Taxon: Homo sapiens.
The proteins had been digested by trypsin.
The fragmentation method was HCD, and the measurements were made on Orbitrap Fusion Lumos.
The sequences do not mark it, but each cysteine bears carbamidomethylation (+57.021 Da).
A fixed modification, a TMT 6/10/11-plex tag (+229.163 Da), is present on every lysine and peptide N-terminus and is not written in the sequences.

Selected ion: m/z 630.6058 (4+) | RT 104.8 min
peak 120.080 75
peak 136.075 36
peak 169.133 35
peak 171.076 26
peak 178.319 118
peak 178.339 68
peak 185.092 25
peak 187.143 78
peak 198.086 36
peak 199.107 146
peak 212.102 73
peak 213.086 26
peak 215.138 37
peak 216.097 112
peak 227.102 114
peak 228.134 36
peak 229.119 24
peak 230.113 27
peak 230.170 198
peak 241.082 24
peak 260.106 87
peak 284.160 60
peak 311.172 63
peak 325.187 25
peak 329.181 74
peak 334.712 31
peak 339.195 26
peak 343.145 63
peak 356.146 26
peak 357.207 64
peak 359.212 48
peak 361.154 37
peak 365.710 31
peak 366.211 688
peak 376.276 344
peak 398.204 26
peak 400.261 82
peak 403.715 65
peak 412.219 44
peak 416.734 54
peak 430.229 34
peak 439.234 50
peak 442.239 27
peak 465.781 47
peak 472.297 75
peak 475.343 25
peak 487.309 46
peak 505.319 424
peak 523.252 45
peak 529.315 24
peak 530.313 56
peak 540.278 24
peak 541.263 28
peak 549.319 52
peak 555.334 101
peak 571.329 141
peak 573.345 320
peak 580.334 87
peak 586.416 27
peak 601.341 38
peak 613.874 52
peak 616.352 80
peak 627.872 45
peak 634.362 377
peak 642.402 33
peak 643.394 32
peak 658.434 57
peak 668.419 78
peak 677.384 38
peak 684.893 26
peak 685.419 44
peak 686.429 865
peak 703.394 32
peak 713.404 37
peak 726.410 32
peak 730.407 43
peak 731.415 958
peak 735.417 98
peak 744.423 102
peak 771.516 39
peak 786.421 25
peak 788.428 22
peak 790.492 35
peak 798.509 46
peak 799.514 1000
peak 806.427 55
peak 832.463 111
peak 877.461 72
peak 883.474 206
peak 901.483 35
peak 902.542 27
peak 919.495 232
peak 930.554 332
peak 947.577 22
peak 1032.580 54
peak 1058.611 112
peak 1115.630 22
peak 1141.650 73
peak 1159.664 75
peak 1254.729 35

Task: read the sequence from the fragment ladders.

Precursor (4+) at m/z 630.6058: neutral mass 2518.394 Da.

y series, C-terminal residue first, counted from water plus a proton (19.018):
y1 376.276: +357.258 = K(+229.16)
y2 505.319: +129.043 = E
y3 634.362: +129.043 = E
y4 731.415: +97.053 = P
y5 832.463: +101.048 = T
y6 919.495: +87.032 = S
y7 1032.580: +113.085 = L/I
Beyond the last y ion, up to the whole peptide (MH+): 1486.82 = an open gap

b series read N-terminus first; origin at a proton (1.007):
b1 359.212: +358.205 = E with the terminal +229.16
b2 472.297: +113.085 = L/I
b3 573.345: +101.048 = T
b4 686.429: +113.084 = L/I
b5 799.514: +113.085 = L/I
b6 930.554: +131.040 = M
b7 1058.611: +128.057 = Q
b8 1159.664: +101.053 = T

Between the cleavages of b 1159.664 and y 1032.580, by the precursor mass: 328.16 = an open gap

Partial sequence: ELTLLMQT[328.16]LSTPEEK. Any L could be I.

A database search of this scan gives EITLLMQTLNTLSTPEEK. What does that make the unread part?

328.16 Da is LNT, whose residues add up to 328.175.
Whole peptide: calculated 2518.397 Da, measured 2518.394.

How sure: 99%
Fragment annotation: int(IT-CO) (187.143); int(NT-H2O) (198.086); int(TP) (199.107); int(QT-H2O) (212.102); int(IT) (215.138); int(NT) (216.097); int(PE) (227.102); int(LN) (228.134); int(QT) (230.113); whole tag (230.170); int(MQ) (260.106); int(TLN-H2O) (311.172); int(TLN) (329.181); int(MQT-H2O) (343.145); int(PEE) (356.146); y4-H2O^2 (357.207); b1 (359.212); int(MQT) (361.154); y4^2 (366.211); y1 (376.276); y5^2 (416.734); int(TLNT) (430.229); b2 (472.297); y2-H2O (487.309); y2 (505.319); b3-H2O (555.334); b3 (573.345); y3-H2O (616.352); y3 (634.362); a4 (658.434); b4-H2O (668.419); b4 (686.429); y4-H2O (713.404); y4 (731.415); a5 (771.516); y12-H2O^2 (786.421); b5 (799.514); y5 (832.463); y6-H2O (901.483); y6 (919.495); b6 (930.554); y7 (1032.580); b7 (1058.611); b8-H2O (1141.650); b8 (1159.664); b9-H2O (1254.729)